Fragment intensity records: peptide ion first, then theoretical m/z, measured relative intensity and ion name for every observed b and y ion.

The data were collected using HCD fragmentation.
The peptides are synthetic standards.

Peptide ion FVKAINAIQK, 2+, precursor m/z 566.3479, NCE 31
147.113 21 y1
247.144 18 b2
275.171 20 y2
372.724 4 b7++
375.239 4 b3
388.255 5 y3
429.266 2 b8++
443.279 100 y8++
446.276 15 b4
459.293 5 y4
492.814 16 y9++
559.360 5 b5
573.336 16 y5
673.403 3 b6
686.420 30 y6
744.440 13 b7
757.457 63 y7
857.524 9 b8
885.552 63 y8
984.620 2 y9
985.583 4 b9

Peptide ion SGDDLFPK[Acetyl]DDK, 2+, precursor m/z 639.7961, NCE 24
145.061 4 b2
147.113 4 y1
260.088 9 b3
262.140 3 y2
375.115 17 b4
377.167 4 y3
488.199 18 b5
547.272 3 y4
567.769 1 y9++
635.267 21 b6
644.325 100 y5
791.393 59 y6
904.477 12 y7
1019.504 9 y8
1134.531 3 y9

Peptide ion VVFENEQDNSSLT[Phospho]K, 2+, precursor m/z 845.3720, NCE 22
147.113 2 y1
199.144 22 b2
328.127 6 y2
346.213 12 b3
441.211 3 y3
475.255 11 b4
528.243 7 y4
589.298 8 b5
615.275 7 y5
672.769 6 y11++
718.341 10 b6
729.318 11 y6
746.304 100 y12++
795.838 8 y13++
844.345 19 y7
846.399 7 b7
961.426 4 b8
972.403 10 y8
1101.446 9 y9
1162.501 3 b10
1215.489 24 y10
1344.531 14 y11
1491.600 20 y12

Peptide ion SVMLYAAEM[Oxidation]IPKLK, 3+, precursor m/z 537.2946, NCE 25
147.113 3 y1
187.108 24 b2
318.148 9 b3
431.232 3 b4
473.276 5 y8++
485.345 9 y4
508.794 13 y9++
590.326 43 y10++
646.868 28 y11++
712.388 100 y12++
745.464 2 y6
874.507 4 y7
945.544 6 y8
1016.581 6 y9
1179.644 3 y10

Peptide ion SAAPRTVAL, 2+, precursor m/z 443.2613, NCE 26
132.102 27 y1
159.076 62 b2
203.139 20 y2
230.114 19 b3
328.708 13 y6++
342.195 4 b7++
364.227 11 y7++
377.714 3 b8++
559.356 2 y5
584.315 3 b6
656.409 100 y6
683.383 31 b7
727.446 55 y7
754.421 37 b8
798.483 3 y8

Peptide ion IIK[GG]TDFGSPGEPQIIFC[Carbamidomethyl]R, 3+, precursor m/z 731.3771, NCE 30
175.119 5 y1
227.175 8 b2
335.150 5 y2
467.252 62 y7++
469.313 6 b3
482.218 26 y3
565.796 1 b10++
570.361 2 b4
595.302 39 y4
608.811 29 y10++
630.317 2 b11++
652.327 2 y11++
685.388 3 b5
708.386 39 y5
832.456 4 b6
836.445 15 y6
889.478 3 b7
933.497 100 y7
976.510 17 b8
983.478 4 y16++
1062.540 3 y8
1119.562 9 y9
1130.584 2 b10
1216.614 11 y10
1259.627 9 b11

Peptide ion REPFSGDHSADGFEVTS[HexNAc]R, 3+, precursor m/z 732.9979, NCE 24
463.709 41 b8++
507.225 51 b9++
530.272 21 b4
542.744 51 b10++
566.278 18 y3
600.257 100 b11++
628.768 31 b12++
702.302 26 b13++
704.821 21 y11++
766.824 32 b14++
789.353 34 b7
794.389 27 y5
816.358 16 b15++
866.882 5 b16++
941.457 9 y6
1113.506 36 y8
1184.543 20 y9
1199.508 7 b11
1271.575 6 y10

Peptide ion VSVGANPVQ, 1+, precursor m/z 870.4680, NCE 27
147.076 2 y1
187.108 3 b2
246.145 3 y2
286.176 2 b3
343.198 100 y3
414.235 9 b5
457.241 32 y4
528.278 70 y5
585.299 5 y6
625.330 15 b7
684.367 14 y7
724.399 28 b8
771.400 3 y8

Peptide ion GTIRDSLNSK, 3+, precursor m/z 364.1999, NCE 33
147.113 100 y1
159.076 23 b2
234.145 86 y2
348.188 55 y3
410.220 27 y7++
428.262 5 b4
461.272 13 y4
466.762 71 y8++
517.285 6 y9++
543.289 8 b5
548.304 12 y5
630.321 14 b6
663.331 6 y6
819.432 7 y7

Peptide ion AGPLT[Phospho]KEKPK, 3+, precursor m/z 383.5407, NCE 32
129.066 70 b2
147.113 31 y1
244.166 100 y2
372.261 32 y3
501.303 33 y4
510.778 13 y8++
539.289 15 y9++
629.398 33 y5